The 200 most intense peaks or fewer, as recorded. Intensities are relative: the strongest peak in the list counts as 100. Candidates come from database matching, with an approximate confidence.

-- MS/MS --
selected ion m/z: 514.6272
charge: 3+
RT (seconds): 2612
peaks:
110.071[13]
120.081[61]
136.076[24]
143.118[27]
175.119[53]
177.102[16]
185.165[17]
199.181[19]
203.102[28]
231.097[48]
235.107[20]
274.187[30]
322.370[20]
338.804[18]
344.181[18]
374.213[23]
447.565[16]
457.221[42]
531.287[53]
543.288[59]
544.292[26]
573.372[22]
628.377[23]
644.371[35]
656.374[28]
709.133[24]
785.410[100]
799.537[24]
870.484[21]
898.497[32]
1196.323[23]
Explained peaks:
175.12,y1 +R
274.19,y2 +V
531.29,y4 +QE
644.37,y5 +L
543.29,b5
656.37,b6 +L
785.41,b7 +E
898.50,b8 +L
628.38,a6
544.29,b5 M+1
Shortlist:
* IRGSELELLQEVR: confident
Modified residues: none
Molecular formula: C66H116N20O22
Monoisotopic mass: 1540.8573 Da
Mass error: +1.6 ppm
Explained intensity: 46%
Bond coverage: 7 of 12
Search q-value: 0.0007
Taxon: Mus musculus
Observed mass: 1540.860 Da
Residues the ladder does not order: I1-E5, Q10-E11

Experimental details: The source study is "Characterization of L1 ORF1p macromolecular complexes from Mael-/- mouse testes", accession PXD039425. Species sampled: Mus musculus. The study characterises proteins bound to LINE-1 ORF1p in testes of piRNA-deficient Maelstrom null mice, where ORF1p forms cytoplasmic aggregates in spermatocytes. Anti-ORF1p co-immunoprecipitations were compared with beads-only and IgG isotype controls in two independent experiments. The design also includes higher-stringency washes (300 mM KCl) and RNase treatment of extracts before immunoprecipitation. Recorded for this sample: strain: C57BL/6; material: testis extract; genotype: Mael knockout; time: 3 months of age; treatment: anti-ORF1p immunoprecipitation; extract: 300 mM KCl wash; rnase treatment: none. Proteolysis was carried out with trypsin. Note that the data were acquired on Q Exactive with HCD fragmentation.